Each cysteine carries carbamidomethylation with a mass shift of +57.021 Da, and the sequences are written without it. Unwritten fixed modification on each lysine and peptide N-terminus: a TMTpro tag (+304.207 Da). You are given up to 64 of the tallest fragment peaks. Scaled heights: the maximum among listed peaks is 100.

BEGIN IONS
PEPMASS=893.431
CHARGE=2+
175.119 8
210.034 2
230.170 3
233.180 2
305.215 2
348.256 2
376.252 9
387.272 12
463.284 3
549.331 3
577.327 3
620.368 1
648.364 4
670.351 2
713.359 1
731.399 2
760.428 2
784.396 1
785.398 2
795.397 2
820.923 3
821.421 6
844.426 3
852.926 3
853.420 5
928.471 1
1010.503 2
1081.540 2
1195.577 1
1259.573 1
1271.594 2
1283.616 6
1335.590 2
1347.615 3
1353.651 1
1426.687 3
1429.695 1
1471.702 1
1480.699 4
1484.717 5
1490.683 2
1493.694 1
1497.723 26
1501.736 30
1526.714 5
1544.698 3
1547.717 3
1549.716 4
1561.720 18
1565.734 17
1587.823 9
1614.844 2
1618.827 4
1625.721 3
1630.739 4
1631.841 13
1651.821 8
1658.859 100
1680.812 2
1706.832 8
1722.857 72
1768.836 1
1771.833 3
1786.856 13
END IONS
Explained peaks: y1 175.119, intact tag 305.215, a1 348.256, b1 376.252, y3 387.272, b2 463.284, a3 549.331, b3 577.327, a4 620.368, b4 648.364, y6-NH3 713.359, b5-CH4SO 731.399, b5 795.397, y7 844.426, y11-CH4SO 1259.573, b10-CH4SO 1335.590
Matches:
  ASNAM[+15.9949]M[+15.9949]NNNDLVR [90%]
Elemental formula: C64[13C]7H121N21[15N]2O26S2; Intensity explained: 13%; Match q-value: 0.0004; Species: Python bivittatus; Residues whose order the peaks leave open: N7-D10, L11-V12

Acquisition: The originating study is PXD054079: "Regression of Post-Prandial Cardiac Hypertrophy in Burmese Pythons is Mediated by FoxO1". Species sampled: Python bivittatus. Sample conditions: material: heart ventricle tissue; mixed: pooled feeding timepoints (TMT multiplex). The digest was prepared with trypsin. Spectra were acquired on Q Exactive HF-X. Fragments with a clear isotope pattern were recalculated as singly charged ions.